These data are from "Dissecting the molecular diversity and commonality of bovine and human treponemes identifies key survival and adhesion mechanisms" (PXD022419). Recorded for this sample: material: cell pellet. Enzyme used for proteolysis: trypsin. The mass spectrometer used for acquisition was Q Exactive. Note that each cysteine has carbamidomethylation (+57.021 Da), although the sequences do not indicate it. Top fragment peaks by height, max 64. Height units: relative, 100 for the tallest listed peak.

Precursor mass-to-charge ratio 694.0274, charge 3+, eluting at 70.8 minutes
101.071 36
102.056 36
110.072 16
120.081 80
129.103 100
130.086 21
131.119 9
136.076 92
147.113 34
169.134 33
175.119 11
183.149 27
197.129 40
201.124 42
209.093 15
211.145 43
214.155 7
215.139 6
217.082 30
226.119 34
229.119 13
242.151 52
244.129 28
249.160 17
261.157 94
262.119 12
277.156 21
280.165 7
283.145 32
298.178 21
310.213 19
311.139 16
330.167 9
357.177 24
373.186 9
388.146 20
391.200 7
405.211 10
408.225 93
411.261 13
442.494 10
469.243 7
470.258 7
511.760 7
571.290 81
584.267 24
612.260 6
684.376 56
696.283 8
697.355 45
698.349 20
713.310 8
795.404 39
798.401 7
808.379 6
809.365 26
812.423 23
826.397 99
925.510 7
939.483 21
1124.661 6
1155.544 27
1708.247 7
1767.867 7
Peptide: LPVTGNDELTDLQLYFNK
Certainty: very strong
Could also be: none found
Molecular formula: C94H146N22O31
Theoretical neutral mass: 2079.0524 Da
Bonds covered: 13 of 17
Order taken from the database: L1-P2, G5-D7, T10-D11
Interpreted peaks:
147.11 → y1
261.16 → y2
408.23 → y3
571.29 → y4
684.38 → y5
812.42 → y6
925.51 → y7
211.15 → b2
310.21 → b3
411.26 → b4
697.36 → b7
826.40 → b8
939.48 → b9
1155.54 → b11
129.10 → y1-H2O
130.09 → y1-NH3
244.13 → y2-NH3
391.20 → y3-NH3
795.40 → y6-NH3
808.38 → b8-H2O
809.37 → b8-NH3
183.15 → a2
798.40 → a8
169.13 → internal PV-CO
197.13 → internal PV
201.12 → internal VT
214.16 → internal LQ-CO
215.14 → internal LT
217.08 → internal TD
229.12 → internal DL
242.15 → internal LQ
249.16 → internal LY-CO
262.12 → internal FN
277.16 → internal LY
280.17 → internal PVT-H2O
283.15 → internal YF-CO
298.18 → internal PVT
311.14 → internal YF
330.17 → internal LTD
357.18 → internal DLQ
388.15 → internal TGND
405.21 → internal QLY
469.24 → internal PVTGN
584.27 → internal PVTGND
101.07 → imm. Q
102.06 → imm. E
120.08 → imm. F
136.08 → imm. Y